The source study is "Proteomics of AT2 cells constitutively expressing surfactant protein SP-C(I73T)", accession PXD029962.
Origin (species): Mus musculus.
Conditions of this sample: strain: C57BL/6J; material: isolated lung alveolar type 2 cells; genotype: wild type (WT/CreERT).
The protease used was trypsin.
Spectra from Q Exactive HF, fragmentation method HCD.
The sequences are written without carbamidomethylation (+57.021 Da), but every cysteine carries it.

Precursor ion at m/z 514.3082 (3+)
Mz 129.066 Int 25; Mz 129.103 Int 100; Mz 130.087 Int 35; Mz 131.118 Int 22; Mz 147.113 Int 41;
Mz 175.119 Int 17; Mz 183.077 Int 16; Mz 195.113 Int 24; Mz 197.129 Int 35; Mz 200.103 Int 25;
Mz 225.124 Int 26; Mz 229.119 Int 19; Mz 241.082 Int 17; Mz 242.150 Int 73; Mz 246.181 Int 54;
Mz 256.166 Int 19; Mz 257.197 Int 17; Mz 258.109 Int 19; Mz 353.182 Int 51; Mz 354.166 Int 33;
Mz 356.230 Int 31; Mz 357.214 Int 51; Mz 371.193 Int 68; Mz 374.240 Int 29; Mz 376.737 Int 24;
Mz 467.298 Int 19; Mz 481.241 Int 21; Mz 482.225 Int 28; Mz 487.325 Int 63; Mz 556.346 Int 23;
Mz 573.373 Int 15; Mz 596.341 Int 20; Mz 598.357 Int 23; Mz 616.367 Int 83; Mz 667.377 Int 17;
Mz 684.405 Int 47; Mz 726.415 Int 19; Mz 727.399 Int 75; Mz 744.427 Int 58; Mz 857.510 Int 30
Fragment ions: 147.113 -> y1; 246.181 -> y2; 374.240 -> y3; 487.325 -> y4; 616.367 -> y5; 744.427 -> y6; 857.510 -> y7; 257.197 -> b2; 129.103 -> b2(2+); 556.346 -> b5; 684.405 -> b6; 130.087 -> y1-17; 356.230 -> y3-18; 357.214 -> y3-17; 598.357 -> y5-18; 726.415 -> y6-18; 727.399 -> y6-17; 467.298 -> b4-18; 667.377 -> b6-17; 200.103 -> int(AQ); 229.119 -> int(VE); 242.150 -> int(QL); 258.109 -> int(QE); 353.182 -> int(LQE-18); 371.193 -> int(LQE)
Peptide call: KKVEAQLQELQVK (99%)
Modifications: none; Formula: C68H121N19O21; Calculated monoisotopic mass: 1539.8984 Da; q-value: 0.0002; Organism: Mus musculus; Precursor neutral mass: 1539.903 Da; Residues the ladder does not order: V3-A5